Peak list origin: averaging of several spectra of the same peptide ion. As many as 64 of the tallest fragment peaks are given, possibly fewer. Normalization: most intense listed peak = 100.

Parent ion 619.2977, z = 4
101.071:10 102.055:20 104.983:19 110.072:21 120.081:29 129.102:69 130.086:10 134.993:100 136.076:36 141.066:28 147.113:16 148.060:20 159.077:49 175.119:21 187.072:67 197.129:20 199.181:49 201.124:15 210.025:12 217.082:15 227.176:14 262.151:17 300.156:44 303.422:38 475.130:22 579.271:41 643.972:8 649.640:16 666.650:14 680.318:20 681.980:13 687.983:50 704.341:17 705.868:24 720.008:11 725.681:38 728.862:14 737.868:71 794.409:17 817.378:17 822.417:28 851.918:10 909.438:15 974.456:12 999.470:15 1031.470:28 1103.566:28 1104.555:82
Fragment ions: 175.119: y1 +R, 579.271: y4 +PC[+57.0215]F, 680.318: y5 +T, 817.378: y6 +H, 737.868: y12²⁺, 794.409: y13²⁺ +L, 851.918: y14²⁺ +D, 909.438: y15²⁺ +D, 649.640: y16³⁺ +E, 1031.470: y17²⁺ +D, 687.983: y17³⁺, 725.681: y18³⁺ +I, 187.072: b2 +GE, 300.156: b3 +I, 705.868: y12-CH4SO²⁺, 728.862: y12-H2O²⁺, 999.470: y17-CH4SO²⁺, 159.077: a2, 199.181: int. II-CO, 227.176: int. II, 475.130: int. DEDD, 102.055: imm. E, 110.072: imm. H, 120.081: imm. F
Candidates, best first:
1. GEIIDEDDLPIKM[+15.9949]TAHTPC[+57.0215]FR	confident, 99%
Explained intensity: 53%
Bond coverage: 12 of 20

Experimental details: organism=Escherichia coli. Frag. method: HCD.